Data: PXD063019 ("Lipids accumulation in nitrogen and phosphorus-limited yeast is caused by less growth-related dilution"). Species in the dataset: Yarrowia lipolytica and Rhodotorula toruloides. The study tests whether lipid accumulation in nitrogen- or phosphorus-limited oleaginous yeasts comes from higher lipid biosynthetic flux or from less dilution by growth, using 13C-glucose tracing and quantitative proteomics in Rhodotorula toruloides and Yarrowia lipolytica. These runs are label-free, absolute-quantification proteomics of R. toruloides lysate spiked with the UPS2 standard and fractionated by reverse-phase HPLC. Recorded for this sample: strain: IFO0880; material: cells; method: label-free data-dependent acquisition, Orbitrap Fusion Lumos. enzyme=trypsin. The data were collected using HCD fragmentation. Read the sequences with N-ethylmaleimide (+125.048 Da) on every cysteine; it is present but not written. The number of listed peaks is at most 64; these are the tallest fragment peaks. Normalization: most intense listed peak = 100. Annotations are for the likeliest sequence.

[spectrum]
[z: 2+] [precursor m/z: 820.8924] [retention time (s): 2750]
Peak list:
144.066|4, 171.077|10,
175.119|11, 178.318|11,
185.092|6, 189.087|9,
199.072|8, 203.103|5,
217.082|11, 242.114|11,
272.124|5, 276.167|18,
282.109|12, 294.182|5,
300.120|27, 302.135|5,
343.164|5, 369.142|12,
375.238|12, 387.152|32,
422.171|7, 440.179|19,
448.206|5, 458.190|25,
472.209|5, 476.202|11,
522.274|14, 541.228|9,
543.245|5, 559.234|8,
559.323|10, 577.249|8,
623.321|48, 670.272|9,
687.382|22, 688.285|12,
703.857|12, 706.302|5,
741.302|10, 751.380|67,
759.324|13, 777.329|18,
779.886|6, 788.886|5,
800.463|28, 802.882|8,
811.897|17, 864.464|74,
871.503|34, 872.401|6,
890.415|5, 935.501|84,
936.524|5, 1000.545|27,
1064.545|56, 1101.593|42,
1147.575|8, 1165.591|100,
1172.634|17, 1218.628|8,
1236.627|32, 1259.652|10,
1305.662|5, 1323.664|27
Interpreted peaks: 175.119 is y1 +R, 276.167 is y2 +T, 375.238 is y3 +V, 522.274 is y4 +M(+15.99), 623.321 is y5 +T, 751.380 is y6 +Q, 864.464 is y7 +L, 935.501 is y8 +A, 1064.545 is y9 +E, 1165.591 is y10 +T, 1236.627 is y11 +A, 1323.664 is y12 +S, 217.082 is b2 +DT, 476.202 is b5 +TSA, 577.249 is b6 +T, 777.329 is b8 +EA, 890.415 is b9 +L, 559.323 is y5-CH4SO, 687.382 is y6-CH4SO, 800.463 is y7-CH4SO, 871.503 is y8-CH4SO, 1000.545 is y9-CH4SO, 1101.593 is y10-CH4SO, 1147.575 is y10-H2O, 1172.634 is y11-CH4SO, 1218.628 is y11-H2O, 1305.662 is y12-H2O, 703.857 is y13-H2O 2+, 199.072 is b2-H2O, 300.120 is b3-H2O, 387.152 is b4-H2O, 458.190 is b5-H2O, 559.234 is b6-H2O, 688.285 is b7-H2O, 759.324 is b8-H2O, 872.401 is b9-H2O, 189.087 is a2, 448.206 is a5, 811.897 is p-H2O 2+, 185.092 is int. TT-H2O, 203.103 is int. TT, 302.135 is int. ATE
Sequence: DTTSATEALQTM(+15.99)VTR (confident)
Modifications: oxidation on M12 | Formula: C65H113N19O28S | Calculated monoisotopic mass: 1639.7723 Da | Precursor mass error: -1.3 ppm | Matched intensity: 85% | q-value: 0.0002 | Neutral mass: 1639.770 Da | Stretches of unproven order: D1-T2